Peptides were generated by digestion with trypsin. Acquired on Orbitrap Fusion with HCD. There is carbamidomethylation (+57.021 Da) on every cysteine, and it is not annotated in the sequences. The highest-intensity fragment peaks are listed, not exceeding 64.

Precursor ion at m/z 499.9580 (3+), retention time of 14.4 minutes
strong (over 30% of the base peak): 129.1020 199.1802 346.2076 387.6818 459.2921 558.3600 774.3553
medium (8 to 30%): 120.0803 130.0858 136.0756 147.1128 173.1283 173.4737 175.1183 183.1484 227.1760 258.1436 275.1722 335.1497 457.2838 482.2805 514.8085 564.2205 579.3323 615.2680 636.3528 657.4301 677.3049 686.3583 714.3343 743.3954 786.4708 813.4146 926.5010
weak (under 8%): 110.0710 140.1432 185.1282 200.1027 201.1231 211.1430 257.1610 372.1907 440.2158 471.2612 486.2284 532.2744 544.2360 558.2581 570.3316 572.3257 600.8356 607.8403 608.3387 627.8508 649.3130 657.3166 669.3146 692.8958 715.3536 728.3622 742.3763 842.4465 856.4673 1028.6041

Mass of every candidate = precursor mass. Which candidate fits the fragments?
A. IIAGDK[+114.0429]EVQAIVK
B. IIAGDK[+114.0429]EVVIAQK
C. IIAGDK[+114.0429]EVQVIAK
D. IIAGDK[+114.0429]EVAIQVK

Option B, IIAGDK[+114.0429]EVVIAQK. The b and y ions that match come to 11 for A, 14 for B, 11 for C and 11 for D.

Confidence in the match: 0.99
Assignments: 147.11 y1, 275.17 y2, 346.21 y3, 459.29 y4, 558.36 y5, 657.43 y6, 786.47 y7, 1028.60 y8, 514.81 y8(2+), 572.33 y9(2+), 600.84 y10(2+), 636.35 y11(2+), 692.90 y12(2+), 227.18 b2, 129.10 y1-H2O, 130.09 y1-NH3, 257.16 y2-H2O, 258.14 y2-NH3, 199.18 a2, 185.13 int IA, 200.10 int AQ, 372.19 int K[+114.0429]E, 486.23 int AGDK[+114.0429], 544.24 int GDK[+114.0429]E